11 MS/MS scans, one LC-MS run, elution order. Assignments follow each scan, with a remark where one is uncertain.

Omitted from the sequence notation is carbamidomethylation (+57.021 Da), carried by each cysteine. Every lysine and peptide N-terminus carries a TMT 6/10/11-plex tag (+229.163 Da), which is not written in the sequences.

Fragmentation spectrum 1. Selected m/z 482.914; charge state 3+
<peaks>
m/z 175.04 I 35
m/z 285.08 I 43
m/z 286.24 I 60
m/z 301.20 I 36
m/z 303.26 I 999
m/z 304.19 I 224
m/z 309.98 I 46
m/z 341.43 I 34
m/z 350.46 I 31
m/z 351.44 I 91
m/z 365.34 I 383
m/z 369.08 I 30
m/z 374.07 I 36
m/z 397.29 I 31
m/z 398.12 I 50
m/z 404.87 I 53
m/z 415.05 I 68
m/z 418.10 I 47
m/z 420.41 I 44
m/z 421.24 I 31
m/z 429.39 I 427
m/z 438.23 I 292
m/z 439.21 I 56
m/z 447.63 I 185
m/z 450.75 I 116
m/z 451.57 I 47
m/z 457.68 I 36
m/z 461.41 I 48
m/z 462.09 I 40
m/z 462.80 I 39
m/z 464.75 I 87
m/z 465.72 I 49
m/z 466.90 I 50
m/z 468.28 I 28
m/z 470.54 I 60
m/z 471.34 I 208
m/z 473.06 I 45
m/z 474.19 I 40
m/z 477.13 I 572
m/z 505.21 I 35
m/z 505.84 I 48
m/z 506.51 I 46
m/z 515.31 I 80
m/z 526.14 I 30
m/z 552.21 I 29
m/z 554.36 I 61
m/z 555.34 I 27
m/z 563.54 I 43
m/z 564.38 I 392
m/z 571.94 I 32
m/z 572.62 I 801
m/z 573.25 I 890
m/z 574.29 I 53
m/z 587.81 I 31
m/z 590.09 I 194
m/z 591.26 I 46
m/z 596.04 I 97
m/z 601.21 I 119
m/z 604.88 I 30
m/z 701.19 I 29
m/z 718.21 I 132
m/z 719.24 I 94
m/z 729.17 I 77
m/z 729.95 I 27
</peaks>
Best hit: AHYQQTADQR
Match confidence: fairly confident, 95%
Order not fixed by the main ion series: A1-H2, T6-A7
Annotated peaks: 175.04 (y1), 303.26 (y2), 365.34 (b4²⁺), 418.10 (y3), 429.39 (b5²⁺), 438.23 (b2), 439.21 (b2 iso1), 477.13 (p-H2O³⁺), 572.62 (b8²⁺), 590.09 (y5), 591.26 (y5 iso1), 601.21 (b3), 718.21 (y6)

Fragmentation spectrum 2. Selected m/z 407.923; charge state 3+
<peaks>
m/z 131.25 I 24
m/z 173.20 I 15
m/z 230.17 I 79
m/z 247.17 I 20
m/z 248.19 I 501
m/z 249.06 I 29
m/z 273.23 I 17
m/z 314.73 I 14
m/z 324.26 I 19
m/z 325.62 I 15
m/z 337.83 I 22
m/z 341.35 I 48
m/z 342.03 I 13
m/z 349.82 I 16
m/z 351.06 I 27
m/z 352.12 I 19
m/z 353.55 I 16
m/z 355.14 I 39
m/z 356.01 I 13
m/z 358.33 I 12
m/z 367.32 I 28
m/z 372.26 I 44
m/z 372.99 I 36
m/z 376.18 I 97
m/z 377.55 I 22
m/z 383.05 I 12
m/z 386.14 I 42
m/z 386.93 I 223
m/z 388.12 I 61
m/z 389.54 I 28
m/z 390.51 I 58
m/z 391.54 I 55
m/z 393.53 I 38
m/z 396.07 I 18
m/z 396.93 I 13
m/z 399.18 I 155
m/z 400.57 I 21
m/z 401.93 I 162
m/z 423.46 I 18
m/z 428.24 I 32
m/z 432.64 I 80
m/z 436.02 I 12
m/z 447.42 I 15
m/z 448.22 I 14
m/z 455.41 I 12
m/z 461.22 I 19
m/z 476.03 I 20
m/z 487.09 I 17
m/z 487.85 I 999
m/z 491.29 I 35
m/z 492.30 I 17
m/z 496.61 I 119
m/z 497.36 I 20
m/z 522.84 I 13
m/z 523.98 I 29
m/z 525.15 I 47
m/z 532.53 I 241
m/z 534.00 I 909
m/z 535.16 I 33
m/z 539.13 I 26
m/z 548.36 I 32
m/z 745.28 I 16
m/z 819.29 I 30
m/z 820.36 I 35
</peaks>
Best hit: not identified

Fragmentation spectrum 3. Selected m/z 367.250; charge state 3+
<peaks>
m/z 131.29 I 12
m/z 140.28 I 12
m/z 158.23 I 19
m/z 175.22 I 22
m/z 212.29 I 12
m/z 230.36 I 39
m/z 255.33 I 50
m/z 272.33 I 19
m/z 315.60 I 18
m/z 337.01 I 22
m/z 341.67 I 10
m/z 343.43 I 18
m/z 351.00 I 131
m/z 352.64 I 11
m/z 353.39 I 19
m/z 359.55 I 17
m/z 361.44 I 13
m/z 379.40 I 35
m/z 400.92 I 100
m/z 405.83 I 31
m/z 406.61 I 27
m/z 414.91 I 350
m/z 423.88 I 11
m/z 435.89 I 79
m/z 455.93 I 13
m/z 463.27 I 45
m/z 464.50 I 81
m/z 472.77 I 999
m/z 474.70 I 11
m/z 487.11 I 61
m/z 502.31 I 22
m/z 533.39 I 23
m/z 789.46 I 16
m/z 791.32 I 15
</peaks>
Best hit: unidentified

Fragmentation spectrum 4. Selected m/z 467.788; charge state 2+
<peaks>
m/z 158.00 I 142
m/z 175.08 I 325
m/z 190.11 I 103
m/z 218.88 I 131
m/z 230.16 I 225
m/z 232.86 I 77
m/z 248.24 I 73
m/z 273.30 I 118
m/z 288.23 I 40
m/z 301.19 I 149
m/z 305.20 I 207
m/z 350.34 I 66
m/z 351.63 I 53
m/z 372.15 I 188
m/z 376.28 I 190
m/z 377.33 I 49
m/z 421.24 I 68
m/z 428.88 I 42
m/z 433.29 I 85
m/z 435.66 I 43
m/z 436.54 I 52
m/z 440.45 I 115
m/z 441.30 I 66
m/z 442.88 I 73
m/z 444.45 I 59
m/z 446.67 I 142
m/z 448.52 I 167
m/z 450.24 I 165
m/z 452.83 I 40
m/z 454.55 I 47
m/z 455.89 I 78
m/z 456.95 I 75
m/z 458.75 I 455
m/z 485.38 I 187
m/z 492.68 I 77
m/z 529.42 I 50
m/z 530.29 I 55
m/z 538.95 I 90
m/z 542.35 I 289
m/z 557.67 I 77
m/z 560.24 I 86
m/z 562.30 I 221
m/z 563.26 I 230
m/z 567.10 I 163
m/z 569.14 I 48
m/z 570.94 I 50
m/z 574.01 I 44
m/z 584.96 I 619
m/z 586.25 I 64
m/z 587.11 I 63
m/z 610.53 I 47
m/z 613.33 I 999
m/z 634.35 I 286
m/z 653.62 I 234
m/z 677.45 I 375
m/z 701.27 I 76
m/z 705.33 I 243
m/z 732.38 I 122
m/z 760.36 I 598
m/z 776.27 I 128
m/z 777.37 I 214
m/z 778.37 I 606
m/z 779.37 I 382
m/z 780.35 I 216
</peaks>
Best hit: AALGAFR
Match confidence: fairly confident, 90%
Order not fixed by the main ion series: none
Annotated peaks: 175.08 (y1), 301.19 (b1), 372.15 (b2), 450.24 (y4), 458.75 (p-H2O²⁺), 485.38 (b3), 542.35 (b4), 563.26 (y5), 613.33 (b5), 634.35 (y6), 760.36 (b6)

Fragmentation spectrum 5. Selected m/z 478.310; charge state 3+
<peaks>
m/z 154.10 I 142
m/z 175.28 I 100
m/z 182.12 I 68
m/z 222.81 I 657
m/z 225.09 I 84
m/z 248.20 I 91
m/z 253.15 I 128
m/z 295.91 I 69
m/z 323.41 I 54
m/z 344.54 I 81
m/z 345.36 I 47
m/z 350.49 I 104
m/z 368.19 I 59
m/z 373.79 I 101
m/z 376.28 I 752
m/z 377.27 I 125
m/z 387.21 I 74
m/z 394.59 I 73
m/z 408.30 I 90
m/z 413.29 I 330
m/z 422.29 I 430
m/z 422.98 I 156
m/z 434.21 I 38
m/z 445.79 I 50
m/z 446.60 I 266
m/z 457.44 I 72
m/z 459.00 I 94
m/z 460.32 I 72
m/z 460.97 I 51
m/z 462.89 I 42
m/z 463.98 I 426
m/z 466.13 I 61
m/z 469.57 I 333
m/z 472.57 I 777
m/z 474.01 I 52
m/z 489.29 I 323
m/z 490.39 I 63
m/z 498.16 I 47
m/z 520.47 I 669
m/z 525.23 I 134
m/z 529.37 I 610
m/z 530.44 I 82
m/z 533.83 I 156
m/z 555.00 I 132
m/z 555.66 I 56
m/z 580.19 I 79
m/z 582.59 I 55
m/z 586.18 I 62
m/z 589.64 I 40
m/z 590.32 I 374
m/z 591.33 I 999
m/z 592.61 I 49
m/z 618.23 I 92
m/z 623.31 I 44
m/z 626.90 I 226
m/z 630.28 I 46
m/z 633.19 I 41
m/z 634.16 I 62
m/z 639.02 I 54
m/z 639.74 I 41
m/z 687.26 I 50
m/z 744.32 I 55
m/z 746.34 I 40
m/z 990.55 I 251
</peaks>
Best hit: none found

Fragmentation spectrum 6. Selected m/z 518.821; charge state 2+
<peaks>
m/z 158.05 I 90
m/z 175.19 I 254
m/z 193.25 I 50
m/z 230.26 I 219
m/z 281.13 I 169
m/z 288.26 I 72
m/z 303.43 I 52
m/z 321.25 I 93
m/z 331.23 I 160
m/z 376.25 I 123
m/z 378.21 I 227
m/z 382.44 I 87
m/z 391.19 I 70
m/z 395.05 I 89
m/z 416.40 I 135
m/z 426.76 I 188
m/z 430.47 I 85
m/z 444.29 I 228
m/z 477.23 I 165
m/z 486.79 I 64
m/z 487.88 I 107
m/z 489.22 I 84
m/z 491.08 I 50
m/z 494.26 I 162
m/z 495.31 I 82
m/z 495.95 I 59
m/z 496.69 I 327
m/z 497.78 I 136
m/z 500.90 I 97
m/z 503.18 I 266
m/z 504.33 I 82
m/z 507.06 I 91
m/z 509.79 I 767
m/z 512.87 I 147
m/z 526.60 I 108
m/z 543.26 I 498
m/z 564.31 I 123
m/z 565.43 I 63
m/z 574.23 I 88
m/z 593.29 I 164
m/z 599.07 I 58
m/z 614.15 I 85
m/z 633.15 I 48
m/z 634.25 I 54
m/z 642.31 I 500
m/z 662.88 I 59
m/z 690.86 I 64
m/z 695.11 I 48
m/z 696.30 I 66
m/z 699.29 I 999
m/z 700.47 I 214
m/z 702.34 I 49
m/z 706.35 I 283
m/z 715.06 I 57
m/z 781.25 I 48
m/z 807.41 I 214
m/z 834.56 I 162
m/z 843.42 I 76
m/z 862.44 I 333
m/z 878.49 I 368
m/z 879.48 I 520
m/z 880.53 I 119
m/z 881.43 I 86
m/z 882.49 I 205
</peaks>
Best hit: TLVVGYR
Match confidence: fairly confident, 90%
Order not fixed by the main ion series: none
Annotated peaks: 158.05 (y1-NH3), 175.19 (y1), 331.23 (b1), 378.21 (y3-NH3), 395.05 (y3), 416.40 (a2), 444.29 (b2), 477.23 (y4-NH3), 494.26 (y4), 509.79 (p-H2O²⁺), 543.26 (b3), 593.29 (y5), 642.31 (b4), 699.29 (b5), 700.47 (b5 iso1), 706.35 (y6), 862.44 (b6)

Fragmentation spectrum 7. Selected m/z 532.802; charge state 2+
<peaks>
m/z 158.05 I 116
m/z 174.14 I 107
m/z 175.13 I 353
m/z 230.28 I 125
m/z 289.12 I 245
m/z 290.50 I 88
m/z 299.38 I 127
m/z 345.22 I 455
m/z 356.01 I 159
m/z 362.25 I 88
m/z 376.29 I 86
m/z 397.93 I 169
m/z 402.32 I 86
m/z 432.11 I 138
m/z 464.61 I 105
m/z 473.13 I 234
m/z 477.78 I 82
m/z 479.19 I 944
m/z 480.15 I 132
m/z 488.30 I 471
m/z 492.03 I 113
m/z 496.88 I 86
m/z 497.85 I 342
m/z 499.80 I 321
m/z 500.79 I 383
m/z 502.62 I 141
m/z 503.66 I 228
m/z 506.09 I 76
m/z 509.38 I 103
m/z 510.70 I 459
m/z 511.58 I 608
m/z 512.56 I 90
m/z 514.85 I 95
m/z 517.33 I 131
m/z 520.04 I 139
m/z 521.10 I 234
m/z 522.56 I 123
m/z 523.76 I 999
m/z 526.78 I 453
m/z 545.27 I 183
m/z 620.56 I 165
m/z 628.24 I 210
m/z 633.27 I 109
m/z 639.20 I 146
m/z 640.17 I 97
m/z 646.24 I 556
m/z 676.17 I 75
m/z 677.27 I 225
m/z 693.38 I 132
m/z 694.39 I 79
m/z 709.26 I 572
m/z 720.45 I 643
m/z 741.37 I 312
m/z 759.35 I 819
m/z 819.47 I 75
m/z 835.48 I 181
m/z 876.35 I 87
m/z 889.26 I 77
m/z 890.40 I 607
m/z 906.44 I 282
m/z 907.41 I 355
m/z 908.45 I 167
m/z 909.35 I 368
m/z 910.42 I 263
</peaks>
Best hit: DSITIMR
Match confidence: fairly confident, 95%
Order not fixed by the main ion series: none
Annotated peaks: 158.05 (y1-NH3), 175.13 (y1), 289.12 (y2-NH3), 345.22 (b1), 432.11 (b2), 517.33 (a3), 523.76 (p-H2O²⁺), 545.27 (b3), 628.24 (b4-H2O), 633.27 (y5), 646.24 (b4), 720.45 (y6), 741.37 (b5-H2O), 759.35 (b5), 890.40 (b6)

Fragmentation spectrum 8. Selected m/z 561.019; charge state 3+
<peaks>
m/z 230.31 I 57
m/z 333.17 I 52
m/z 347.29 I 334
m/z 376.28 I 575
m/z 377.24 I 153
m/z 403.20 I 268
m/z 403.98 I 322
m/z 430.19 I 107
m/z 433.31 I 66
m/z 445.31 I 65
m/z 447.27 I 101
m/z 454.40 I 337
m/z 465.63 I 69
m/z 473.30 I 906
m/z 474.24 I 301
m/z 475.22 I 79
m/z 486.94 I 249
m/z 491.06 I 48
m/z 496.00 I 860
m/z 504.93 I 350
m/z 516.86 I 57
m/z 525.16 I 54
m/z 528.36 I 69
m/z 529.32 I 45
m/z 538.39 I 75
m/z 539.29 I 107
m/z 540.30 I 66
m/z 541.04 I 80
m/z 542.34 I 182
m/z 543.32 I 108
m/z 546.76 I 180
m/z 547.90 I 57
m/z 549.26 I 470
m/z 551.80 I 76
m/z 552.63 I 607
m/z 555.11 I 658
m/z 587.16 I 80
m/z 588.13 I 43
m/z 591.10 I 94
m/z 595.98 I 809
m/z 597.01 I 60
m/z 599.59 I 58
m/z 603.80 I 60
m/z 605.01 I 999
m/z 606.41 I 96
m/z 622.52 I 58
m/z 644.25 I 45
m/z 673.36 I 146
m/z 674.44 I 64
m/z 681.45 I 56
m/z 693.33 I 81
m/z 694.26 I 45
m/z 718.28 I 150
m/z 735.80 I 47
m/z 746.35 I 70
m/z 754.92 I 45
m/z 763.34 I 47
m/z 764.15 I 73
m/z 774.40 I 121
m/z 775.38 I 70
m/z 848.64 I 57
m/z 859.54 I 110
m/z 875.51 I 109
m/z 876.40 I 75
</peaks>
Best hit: LNVHLTTLSPK
Match confidence: leaning, 70%
Other candidates: other [doubtful, 30%]
Annotated peaks: 347.29 (b4²⁺), 376.28 (y1), 377.24 (y1 iso1), 403.98 (b5²⁺), 447.27 (y10³⁺), 454.40 (b6²⁺), 473.30 (y2), 474.24 (y2 iso1), 496.00 (b7-H2O²⁺), 504.93 (b7²⁺), 528.36 (a3), 538.39 (b3-H2O), 539.29 (b3-NH3), 542.34 (y3-H2O), 555.11 (p-H2O³⁺), 595.98 (b9-H2O²⁺), 605.01 (b9²⁺), 673.36 (y4), 674.44 (y4 iso1), 693.33 (b4), 694.26 (b4 iso1), 774.40 (y5), 775.38 (y5 iso1), 875.51 (y6), 876.40 (y6 iso1)

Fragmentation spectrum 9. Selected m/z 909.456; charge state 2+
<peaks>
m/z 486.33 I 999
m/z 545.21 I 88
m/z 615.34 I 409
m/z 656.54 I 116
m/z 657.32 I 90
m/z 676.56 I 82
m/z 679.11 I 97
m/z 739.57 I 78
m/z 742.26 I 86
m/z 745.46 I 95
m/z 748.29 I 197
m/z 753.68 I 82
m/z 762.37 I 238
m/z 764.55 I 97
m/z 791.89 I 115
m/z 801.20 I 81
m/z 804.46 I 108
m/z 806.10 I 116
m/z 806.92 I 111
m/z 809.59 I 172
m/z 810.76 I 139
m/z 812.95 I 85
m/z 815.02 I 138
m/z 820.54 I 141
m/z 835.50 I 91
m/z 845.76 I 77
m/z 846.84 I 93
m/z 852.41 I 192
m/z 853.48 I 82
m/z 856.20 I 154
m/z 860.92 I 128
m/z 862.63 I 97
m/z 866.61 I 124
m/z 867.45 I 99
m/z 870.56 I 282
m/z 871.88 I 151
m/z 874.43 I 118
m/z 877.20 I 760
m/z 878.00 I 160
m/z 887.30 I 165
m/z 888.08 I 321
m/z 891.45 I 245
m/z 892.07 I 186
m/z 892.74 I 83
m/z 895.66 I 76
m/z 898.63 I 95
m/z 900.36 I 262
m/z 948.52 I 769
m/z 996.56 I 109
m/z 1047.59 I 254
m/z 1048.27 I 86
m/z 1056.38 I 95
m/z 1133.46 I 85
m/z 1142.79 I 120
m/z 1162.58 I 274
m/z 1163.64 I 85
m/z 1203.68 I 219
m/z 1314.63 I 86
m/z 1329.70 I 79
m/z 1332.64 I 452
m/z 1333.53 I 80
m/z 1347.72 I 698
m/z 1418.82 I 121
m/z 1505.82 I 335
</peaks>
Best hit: unknown

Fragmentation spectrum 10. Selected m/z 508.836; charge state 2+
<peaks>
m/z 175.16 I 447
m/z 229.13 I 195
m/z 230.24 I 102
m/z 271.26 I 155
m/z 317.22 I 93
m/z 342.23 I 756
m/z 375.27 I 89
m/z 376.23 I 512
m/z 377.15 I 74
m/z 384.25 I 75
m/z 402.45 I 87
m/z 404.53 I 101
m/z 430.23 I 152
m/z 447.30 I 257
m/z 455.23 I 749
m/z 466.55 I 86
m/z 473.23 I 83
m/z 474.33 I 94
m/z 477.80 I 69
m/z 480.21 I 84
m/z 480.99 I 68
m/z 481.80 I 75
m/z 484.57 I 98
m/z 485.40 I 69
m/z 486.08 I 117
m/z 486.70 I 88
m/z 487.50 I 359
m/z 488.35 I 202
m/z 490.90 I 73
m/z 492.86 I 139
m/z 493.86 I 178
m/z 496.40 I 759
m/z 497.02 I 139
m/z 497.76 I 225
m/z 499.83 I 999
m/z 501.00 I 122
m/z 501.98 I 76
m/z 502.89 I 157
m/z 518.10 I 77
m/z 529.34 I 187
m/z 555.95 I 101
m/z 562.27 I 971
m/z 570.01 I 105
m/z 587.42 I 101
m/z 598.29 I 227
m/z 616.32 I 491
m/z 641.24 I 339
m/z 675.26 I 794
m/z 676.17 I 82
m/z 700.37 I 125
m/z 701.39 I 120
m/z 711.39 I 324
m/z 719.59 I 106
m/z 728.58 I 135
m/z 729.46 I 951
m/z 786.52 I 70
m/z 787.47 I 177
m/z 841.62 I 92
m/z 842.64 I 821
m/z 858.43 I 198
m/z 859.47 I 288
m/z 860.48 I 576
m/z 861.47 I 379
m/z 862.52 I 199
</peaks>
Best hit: SLVSILR
Match confidence: fairly confident, 90%
Order not fixed by the main ion series: none
Annotated peaks: 175.16 (y1), 317.22 (b1), 384.25 (y3-NH3), 430.23 (b2), 488.35 (y4), 499.83 (p-H2O²⁺), 529.34 (b3), 587.42 (y5), 598.29 (b4-H2O), 616.32 (b4), 700.37 (y6), 729.46 (b5), 842.64 (b6)

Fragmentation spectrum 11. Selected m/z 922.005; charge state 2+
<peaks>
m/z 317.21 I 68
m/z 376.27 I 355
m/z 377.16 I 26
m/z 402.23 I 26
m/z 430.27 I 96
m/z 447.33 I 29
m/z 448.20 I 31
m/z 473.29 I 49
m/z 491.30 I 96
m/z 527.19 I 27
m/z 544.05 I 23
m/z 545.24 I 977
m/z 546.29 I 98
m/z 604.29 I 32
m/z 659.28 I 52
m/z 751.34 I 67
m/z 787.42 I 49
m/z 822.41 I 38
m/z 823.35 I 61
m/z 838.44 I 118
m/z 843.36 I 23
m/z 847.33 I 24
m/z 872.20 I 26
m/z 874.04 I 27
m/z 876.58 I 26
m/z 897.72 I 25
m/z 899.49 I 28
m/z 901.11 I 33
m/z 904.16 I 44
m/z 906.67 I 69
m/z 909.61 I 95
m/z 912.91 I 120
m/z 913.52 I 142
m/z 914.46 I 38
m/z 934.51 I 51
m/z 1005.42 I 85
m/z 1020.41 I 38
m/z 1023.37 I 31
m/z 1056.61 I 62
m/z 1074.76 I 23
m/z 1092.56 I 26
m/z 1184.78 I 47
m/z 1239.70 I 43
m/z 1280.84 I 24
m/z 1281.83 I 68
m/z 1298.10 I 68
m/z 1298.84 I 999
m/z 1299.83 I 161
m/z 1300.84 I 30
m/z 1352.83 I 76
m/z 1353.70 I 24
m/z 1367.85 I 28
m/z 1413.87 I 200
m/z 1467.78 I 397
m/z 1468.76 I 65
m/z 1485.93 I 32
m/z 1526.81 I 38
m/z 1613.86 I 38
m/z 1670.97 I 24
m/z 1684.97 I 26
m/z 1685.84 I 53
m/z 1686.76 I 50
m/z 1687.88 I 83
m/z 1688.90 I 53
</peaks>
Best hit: SGTAIQFGMHHAK
Match confidence: tentative, 60%
Other candidates: other [tentative, 40%]
Annotated peaks: 317.21 (b1), 376.27 (y1), 377.16 (y1 iso1), 430.27 (y2-NH3), 787.42 (b6), 909.61 (y6), 912.91 (p-H2O²⁺), 934.51 (b7), 1056.61 (y7), 1184.78 (y8), 1467.78 (b12), 1468.76 (b12 iso1), 1526.81 (y12)

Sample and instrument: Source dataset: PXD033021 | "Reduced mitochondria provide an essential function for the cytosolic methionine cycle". Biological source: Paratrimastix pyriformis. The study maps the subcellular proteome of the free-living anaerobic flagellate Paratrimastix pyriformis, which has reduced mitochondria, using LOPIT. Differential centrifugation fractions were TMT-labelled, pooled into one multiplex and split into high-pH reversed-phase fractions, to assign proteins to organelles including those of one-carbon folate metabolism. Experimental condition: material: cells; tmt channels: differential centrifugation subcellular fractions (LOPIT). The sample was digested using trypsin. The fragmentation method was CID, and the measurements were made on Orbitrap Fusion. Expect fragment mass errors of up to 0.5 m/z.